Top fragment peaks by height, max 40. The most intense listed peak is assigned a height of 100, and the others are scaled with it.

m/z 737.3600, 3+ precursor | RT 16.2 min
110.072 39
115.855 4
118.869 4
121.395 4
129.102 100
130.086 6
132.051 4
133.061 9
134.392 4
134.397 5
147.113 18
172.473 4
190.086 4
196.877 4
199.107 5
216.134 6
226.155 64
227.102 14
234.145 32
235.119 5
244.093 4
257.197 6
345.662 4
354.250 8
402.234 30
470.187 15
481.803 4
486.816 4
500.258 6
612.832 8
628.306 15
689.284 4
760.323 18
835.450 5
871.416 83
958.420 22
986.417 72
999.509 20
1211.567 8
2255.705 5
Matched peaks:
129.102 y1-H2O
130.086 y1-NH3
147.113 y1
199.107 int. PE-CO
216.134 y2-H2O
226.155 int. PK
227.102 int. PE
234.145 y2
244.093 b2
257.197 int. KK
354.250 int. PKK
402.234 y4
470.187 int. PEEN
500.258 y9²⁺
612.832 y11²⁺
689.284 b6
760.323 b7
871.416 y8
958.420 a9
986.417 b9
999.509 y9
1211.567 b11
Putative IDs:
* DQDSRSAPEPKKPEENPASK (prob. 90%)
PTMs: none
Chemical formula: C91H148N28O36
Bonds covered: 9 of 19
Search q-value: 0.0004
From protein: Eukaryotic translation initiation factor 4B (Eif4b, Q8BGD9)
Position in protein: 567-586
Taxon: Mus musculus
Measured neutral mass: 2209.058 Da

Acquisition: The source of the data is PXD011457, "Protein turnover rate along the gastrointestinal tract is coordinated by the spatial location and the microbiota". Sample organism: Mus musculus. The sample: fraction: SAX fraction pH 11. Proteins were digested with trypsin. Fragmented by HCD.